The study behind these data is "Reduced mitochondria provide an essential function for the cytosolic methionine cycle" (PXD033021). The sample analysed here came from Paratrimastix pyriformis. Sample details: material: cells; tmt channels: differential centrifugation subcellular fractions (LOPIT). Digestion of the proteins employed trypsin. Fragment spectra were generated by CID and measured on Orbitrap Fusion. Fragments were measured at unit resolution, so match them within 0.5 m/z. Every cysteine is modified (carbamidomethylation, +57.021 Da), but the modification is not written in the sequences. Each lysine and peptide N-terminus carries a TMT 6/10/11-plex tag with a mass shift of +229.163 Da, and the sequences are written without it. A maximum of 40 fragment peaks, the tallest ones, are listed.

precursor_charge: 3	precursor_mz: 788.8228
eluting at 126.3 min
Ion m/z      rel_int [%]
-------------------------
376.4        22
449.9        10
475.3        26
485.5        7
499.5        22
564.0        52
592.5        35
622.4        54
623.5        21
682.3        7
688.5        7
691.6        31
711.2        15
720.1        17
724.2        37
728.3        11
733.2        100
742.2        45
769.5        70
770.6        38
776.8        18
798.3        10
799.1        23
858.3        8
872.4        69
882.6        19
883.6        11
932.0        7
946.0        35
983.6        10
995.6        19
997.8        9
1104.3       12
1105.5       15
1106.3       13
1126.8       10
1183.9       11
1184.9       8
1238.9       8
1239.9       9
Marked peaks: 376.4 = y1 +K; 475.3 = y2 +V; 622.4 = y3 +F; 769.5 = y4 +F; 882.6 = y5 +L; 983.6 = y6 +T; 688.5 = b2 +TK; 449.9 = b4++ +PL; 997.8 = b5 +V; 499.5 = b5++; 1126.8 = b6 +E; 564.0 = b6++; 1183.9 = b7 +G; 592.5 = b7++; 691.6 = b9++ +PT; 742.2 = b10++ +T; 872.4 = b12++ +LF; 946.0 = b13++ +F; 682.3 = b9-H2O++; 623.5 = y3 13C; 770.6 = y4 13C; 883.6 = y5 13C; 1184.9 = b7 13C
Possible peptides:
#1 TKPLVEGPTTLFFVK [99%]
Modifications: only the fixed ones
Molecular formula: C105[13C]12H189N20[15N]3O27
Calculated monoisotopic mass: 2363.4437 Da
Share of listed intensity explained: 65%
Backbone bonds with an ion: 11 of 14
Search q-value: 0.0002
Source protein: C2H2-type domain-containing protein (PAPYR_4384, A0ABQ8UMF1)
Residues: 34-48
Precursor neutral mass: 2363.447 Da
Residues whose order the peaks leave open: T1-K2, P3-L4, P8-T9